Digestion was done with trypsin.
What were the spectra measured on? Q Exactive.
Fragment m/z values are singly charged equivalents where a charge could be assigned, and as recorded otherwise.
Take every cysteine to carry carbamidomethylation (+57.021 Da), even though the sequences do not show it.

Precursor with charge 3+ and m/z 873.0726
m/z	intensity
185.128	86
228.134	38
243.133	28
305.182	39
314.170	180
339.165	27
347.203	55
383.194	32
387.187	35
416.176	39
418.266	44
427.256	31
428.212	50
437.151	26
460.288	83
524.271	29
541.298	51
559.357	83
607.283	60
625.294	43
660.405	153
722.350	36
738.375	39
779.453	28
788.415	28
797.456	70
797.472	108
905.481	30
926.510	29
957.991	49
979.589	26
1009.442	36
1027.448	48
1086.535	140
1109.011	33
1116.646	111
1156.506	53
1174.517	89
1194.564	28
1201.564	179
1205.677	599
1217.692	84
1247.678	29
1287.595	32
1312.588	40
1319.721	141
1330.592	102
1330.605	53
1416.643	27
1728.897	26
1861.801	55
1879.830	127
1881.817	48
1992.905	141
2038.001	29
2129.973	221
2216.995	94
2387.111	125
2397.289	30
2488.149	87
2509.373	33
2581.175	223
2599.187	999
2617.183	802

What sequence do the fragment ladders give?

Precursor record: m/z 873.0726 | charge 3+ | neutral mass 2616.196 Da.

From a start of water plus a proton (19.018), the y ions read from the C-terminal end:
y? 347.203: +328.185 = a gap of unknown composition
y? 460.288: +113.085 = L/I
y? 559.357: +99.069 = V
y? 660.405: +101.048 = T
y? 797.456: +137.051 = H
y? 926.510: +129.054 = E
y? 1086.535: +160.025 = C(+57.02)
y? 1201.564: +115.029 = D
y? 1330.605: +129.041 = E
y? 1879.830: +549.225 = a gap of unknown composition
y? 1992.905: +113.075 = L/I
y? 2129.973: +137.068 = H
y? 2216.995: +87.022 = S
y? 2387.111: +170.116 = a gap consistent with A + V, or G + L/I
y? 2488.149: +101.038 = T
Last y -> MH+ (whole peptide): 129.05 = E

Start at 1.007 (a proton) and follow the b series from the N-terminus:
b? 625.294: +624.287 = a gap of unknown composition
b? 738.375: +113.081 = L/I
b? 1027.448: +289.073 = a gap consistent with C(+57.02) + E
b? 1174.517: +147.069 = F
b? 1287.595: +113.078 = L/I
b? 1416.643: +129.048 = E

So far the sequence reads ET{170.116}SHL{289.073}FLEDCEHTVL{328.185}, with masses in place of the unread parts. L is written for L/I.

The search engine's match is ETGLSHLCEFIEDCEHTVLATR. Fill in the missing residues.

The gap of 170.116 is GL, calculated 170.106.
The gap of 289.073 is C[Carbamidomethyl]E, calculated 289.073.
The gap of 328.185 is ATR, calculated 328.186.
Calculated mass 2616.195 Da; observed 2616.196 Da.

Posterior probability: 99%
Assignments:
- 347.203: y3
- 383.194: b4-H2O
- 437.151: internal CEF
- 460.288: y4
- 559.357: y5
- 607.283: b6-H2O
- 625.294: b6
- 660.405: y6
- 722.350: y12++
- 738.375: b7
- 779.453: y7-H2O
- 797.456: y7
- 926.510: y8
- 1009.442: b9-H2O
- 1027.448: b9
- 1086.535: y9
- 1109.011: y18++
- 1156.506: b10-H2O
- 1174.517: b10
- 1201.564: y10
- 1287.595: b11
- 1312.588: y11-H2O
- 1330.605: y11
- 1416.643: b12
- 1861.801: y15-H2O
- 1879.830: y15
- 1992.905: y16
- 2129.973: y17
- 2216.995: y18
- 2387.111: y20
- 2488.149: y21